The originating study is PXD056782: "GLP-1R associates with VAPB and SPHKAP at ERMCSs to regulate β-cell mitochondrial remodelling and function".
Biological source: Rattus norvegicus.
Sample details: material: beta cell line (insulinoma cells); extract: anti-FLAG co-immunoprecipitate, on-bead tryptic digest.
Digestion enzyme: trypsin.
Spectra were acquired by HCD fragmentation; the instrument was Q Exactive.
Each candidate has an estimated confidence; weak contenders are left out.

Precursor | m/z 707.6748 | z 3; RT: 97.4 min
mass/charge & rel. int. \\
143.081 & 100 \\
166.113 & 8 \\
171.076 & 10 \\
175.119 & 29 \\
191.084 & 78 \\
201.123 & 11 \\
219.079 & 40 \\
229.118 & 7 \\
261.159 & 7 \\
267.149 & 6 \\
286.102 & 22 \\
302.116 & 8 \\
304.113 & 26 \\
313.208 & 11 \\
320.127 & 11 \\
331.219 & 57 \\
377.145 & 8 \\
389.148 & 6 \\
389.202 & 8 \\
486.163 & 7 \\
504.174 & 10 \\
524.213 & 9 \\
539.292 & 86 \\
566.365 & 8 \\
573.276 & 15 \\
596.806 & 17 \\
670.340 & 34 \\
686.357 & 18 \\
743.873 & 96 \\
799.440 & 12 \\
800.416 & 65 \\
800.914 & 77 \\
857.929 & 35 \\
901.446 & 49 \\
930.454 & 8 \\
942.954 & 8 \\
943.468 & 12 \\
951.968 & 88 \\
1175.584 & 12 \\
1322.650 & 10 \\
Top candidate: SMTSDIFFDNFIISGDRR
Confidence: 0.99
Modifications: none
Formula: C93H141N25O30S
Bond coverage: 10 of 17
Protein: Calnexin (Canx, P35565)
Location: 429-446
Species: Rattus norvegicus
Neutral mass: 2120.003 Da
Termini: one end was not made by the enzyme
Residues whose order the peaks leave open: S1-M2, N10-D16
Fragment annotation: 743.873 is y12(2+), 951.968 is y16(2+), 539.292 is y9(2+), 191.084 is a2, 800.914 is y13(2+) iso1, 800.416 is y13(2+), 331.219 is y2, 901.446 is y15(2+), 219.079 is b2, 857.929 is y14(2+), 670.340 is y11(2+), 175.119 is y1, 304.113 is int(TSD), 286.102 is int(TSD-H2O), 686.357 is y6-NH3, 596.806 is y10(2+), 573.276 is y5-NH3, 799.440 is y7-NH3, 1175.584 is y10-NH3, 201.123 is int(IS), 320.127 is b3, 313.208 is y2-H2O, 1322.650 is y11-NH3, 504.174 is b5-H2O, 524.213 is int(FFDN), 166.113 is y2(2+), 302.116 is b3-H2O, 377.145 is int(FDN), 261.159 is int(IF), 229.118 is int(DI), 389.148 is b4-H2O